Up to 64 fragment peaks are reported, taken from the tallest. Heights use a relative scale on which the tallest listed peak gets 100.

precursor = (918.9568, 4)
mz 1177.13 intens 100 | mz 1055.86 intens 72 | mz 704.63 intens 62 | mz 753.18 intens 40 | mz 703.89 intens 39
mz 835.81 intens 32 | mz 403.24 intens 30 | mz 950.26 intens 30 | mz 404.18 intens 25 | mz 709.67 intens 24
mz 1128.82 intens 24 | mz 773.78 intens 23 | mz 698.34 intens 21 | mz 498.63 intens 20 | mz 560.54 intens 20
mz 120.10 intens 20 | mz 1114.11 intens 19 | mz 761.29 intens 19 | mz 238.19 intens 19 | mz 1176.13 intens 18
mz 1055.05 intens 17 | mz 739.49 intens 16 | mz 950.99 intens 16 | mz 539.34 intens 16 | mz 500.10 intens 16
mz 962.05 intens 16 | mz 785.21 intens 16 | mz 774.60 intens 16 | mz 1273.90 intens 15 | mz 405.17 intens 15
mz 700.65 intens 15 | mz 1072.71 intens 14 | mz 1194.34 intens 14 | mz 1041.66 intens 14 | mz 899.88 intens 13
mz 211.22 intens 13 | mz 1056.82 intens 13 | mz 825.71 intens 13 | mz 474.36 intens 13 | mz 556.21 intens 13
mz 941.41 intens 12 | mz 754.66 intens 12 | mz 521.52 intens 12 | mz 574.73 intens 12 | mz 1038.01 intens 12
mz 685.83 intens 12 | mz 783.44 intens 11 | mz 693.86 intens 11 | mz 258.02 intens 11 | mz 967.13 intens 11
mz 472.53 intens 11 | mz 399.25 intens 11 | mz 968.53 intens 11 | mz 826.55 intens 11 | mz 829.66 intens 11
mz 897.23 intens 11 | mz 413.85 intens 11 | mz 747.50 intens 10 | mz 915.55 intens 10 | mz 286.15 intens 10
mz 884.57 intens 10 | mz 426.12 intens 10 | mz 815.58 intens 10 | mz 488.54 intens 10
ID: LRAVGLTNDTSC(+57.02)EFPITQADLGDAMGLSTVHINR (good, 90%)
Modifications: carbamidomethylation on C12
Chemical formula: C155H254N46O53S2
Monoisotopic mass: 3671.8036 Da
Share of listed intensity explained: 28%
Neutral mass: 3671.798 Da
Annotation:
immonium F: 120.10
b(10)^2: 521.52
y(4): 539.34
y(20)^3: 703.89
b(13)^2: 709.67
y(6): 739.49
y(21)^3: 753.18
b(8): 825.71
y(16)^2: 835.81
y(17)^2: 899.88
y(18)^2 or y(26)^3: 950.26
b(19)^2: 1038.01
b(10): 1041.66
y(20)^2: 1055.05
y(21)^2 or b(11): 1128.82
b(24)^2: 1273.90

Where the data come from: Sample species: Methylorubrum extorquens PA1. Experimental condition: strain: PA1; material: bacterial cells. Digestion: trypsin. Instrument: Orbitrap Fusion (fragmentation by HCD). MS2 resolution: low (0.5 m/z tolerance).